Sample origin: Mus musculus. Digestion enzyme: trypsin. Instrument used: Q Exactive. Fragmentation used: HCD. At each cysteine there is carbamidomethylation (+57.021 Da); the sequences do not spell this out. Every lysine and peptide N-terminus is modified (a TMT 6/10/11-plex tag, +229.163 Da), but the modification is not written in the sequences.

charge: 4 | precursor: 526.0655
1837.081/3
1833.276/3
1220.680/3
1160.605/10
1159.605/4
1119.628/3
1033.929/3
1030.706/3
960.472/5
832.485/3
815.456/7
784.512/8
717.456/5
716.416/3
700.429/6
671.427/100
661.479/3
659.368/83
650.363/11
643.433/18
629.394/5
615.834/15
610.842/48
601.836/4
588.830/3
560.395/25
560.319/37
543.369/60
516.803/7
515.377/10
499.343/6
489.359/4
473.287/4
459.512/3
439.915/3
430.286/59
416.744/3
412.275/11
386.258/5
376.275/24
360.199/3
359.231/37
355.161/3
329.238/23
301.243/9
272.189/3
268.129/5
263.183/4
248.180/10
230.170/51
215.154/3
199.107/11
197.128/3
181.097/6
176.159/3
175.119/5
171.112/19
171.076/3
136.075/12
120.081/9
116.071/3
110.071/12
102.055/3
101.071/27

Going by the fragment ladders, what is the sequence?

Neutral precursor mass: 2100.233 Da, from m/z 526.0655 at charge 4+.

From a start of water plus a proton (19.018), the y ions read from the C-terminal end:
y1 376.275: +357.257 = K(+229.16)
y? 717.456: +341.181 = an open gap
y? 832.485: +115.029 = D
y? 1119.628: +287.143 = a gap that could be M + R, or T + W
y? 1220.680: +101.052 = T
MH+ - last y ion: 880.56 = an open gap

b series, N-terminal residue first, counted from a proton (1.007):
b1 329.238: +328.231 = V with the terminal +229.16
b2 430.286: +101.048 = T
b3 543.369: +113.083 = L/I
b4 671.427: +128.058 = Q
b5 784.512: +113.085 = L/I

Joining the ladders at b 784.512 and y 1220.680: 97.06 = P

Combined: VTLQLPT[287.143 Da]D[341.181 Da]K. These steps give only the mass of each gap. Read L as L or I.

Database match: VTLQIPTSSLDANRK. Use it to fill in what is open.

287.143 = SSL (calculated 287.148)
341.181 = ANR (calculated 341.181)
Calculated mass 2100.231 Da; observed 2100.233 Da.

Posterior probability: 99%
Fragment assignments:
imm(Q): 101.071
internal PT-CO: 171.112
internal PT-H2O: 181.097
internal PT: 199.107
cleaved tag: 230.170
a1: 301.243
b1: 329.238
y4²⁺: 359.231
y1: 376.275
b2-H2O: 412.275
y5²⁺: 416.744
b2: 430.286
y10³⁺: 439.915
y6²⁺: 473.287
a3: 515.377
y7²⁺: 516.803
b3: 543.369
y8²⁺: 560.319
y9-H2O²⁺: 601.836
y9²⁺: 610.842
y3-NH3: 629.394
a4: 643.433
y10-H2O²⁺: 650.363
y10²⁺: 659.368
b4: 671.427
y4-NH3: 700.429
y4: 717.456
b5: 784.512
y5-NH3: 815.456
y5: 832.485
y8: 1119.628
y9: 1220.680